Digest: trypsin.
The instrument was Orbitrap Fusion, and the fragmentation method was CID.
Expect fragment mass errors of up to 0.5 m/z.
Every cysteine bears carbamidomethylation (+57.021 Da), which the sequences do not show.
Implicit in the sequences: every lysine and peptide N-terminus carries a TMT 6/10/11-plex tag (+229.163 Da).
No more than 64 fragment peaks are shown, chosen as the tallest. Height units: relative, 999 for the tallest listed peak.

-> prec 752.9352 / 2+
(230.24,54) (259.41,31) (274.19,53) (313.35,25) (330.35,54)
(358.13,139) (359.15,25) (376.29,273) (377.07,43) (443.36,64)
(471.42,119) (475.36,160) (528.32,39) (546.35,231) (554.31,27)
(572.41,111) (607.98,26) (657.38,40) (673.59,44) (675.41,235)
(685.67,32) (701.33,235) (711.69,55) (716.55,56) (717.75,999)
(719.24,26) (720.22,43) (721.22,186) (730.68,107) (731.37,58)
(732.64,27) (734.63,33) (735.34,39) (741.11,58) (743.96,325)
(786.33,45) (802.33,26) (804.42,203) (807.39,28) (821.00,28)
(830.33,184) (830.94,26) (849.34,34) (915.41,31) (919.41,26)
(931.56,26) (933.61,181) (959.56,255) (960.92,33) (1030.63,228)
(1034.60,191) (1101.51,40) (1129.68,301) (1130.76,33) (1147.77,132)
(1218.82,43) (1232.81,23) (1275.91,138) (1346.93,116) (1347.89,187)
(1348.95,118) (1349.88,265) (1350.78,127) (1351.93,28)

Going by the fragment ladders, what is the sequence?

Neutral mass 1503.856 Da (precursor m/z 752.9352, 2+).

Starting from water plus a proton (19.018), the y series reads from the C-terminus:
y1 376.29: +357.27 = K(+229.16)
y2 475.36: +99.07 = V
y3 546.35: +70.99 = A
y4 675.41: +129.06 = E
y5 804.42: +129.01 = E
y6 933.61: +129.19 = E
y7 1034.60: +100.99 = T
y8 1147.77: +113.17 = L/I
y9 1218.82: +71.05 = A
MH+ minus the last y ion: 286.04 = G with the terminal +229.16

b ladder (N-terminus first), start = proton (1.007):
b? 358.13: +357.12 = a gap that may be Q, or A + G, after taking off the terminal +229.16 (this step gives no order)
b? 471.42: +113.29 = L/I
b? 572.41: +100.99 = T
b? 701.33: +128.92 = E
b? 830.33: +129.00 = E
b? 959.56: +129.23 = E
b? 1030.63: +71.07 = A
b? 1129.68: +99.05 = V
End of the b ladder to MH+ - H2O: 357.17 = K(+229.16)

The assignment is GALTEEEAVK, and calculation gives its mass as 1503.855 Da. The mass differences alone cannot distinguish L from I.

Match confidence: 0.99
Peak assignments: y(1) = 376.29, y(2) = 475.36, y(3) = 546.35, y(4) = 675.41, y(5) = 804.42, y(6) = 933.61, y(7) = 1034.60, y(8) = 1147.77, y(9) = 1218.82, b(2) = 358.13, b(3) = 471.42, b(4) = 572.41, b(5) = 701.33, b(6) = 830.33, b(7) = 959.56, b(8) = 1030.63, b(9) = 1129.68, y(3)-H2O = 528.32, y(4)-H2O = 657.38, y(5)-H2O = 786.33, y(6)-H2O = 915.41, b(4)-H2O = 554.31, a(1) = 259.41, a(2) = 330.35, a(3) = 443.36, a(7) = 931.56, precursor-H2O²⁺ = 743.96, b(2) 13C = 359.15